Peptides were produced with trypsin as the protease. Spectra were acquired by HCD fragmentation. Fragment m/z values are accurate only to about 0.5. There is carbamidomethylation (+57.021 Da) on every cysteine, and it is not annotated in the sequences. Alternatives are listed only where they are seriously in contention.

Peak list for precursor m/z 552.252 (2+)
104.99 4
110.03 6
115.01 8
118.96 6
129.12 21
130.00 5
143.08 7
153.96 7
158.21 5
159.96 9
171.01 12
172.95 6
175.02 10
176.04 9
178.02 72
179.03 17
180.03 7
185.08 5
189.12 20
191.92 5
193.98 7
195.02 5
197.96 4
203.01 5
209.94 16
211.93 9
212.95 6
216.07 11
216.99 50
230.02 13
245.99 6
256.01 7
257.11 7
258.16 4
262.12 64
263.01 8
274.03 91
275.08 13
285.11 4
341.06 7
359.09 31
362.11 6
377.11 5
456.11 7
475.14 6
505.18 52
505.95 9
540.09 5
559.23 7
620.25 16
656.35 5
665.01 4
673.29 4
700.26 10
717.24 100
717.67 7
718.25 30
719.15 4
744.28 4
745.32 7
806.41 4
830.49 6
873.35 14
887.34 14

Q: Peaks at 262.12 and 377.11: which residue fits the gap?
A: A residue mass of 115.03, that of aspartate (D), matches the observed gap of 114.99.

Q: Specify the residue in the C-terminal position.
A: Arginine, written R.

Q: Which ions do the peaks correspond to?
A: y1 +R = 175.02, y2 +S = 262.12, y3 +D = 377.11, y5 +GA = 505.18, y6 +D = 620.25, y7 +P = 717.24, y8 +L = 830.49, y9 +G = 887.34, b2 +SE = 216.99, b3 +G = 274.03, b7 = 656.35, y7-NH3 = 700.26, b3-H2O = 256.01, a2 = 189.12, a3 = 245.99

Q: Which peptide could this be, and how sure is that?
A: SEGLPDGADSR (0.99)

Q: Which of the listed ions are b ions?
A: b2, b3 and b7.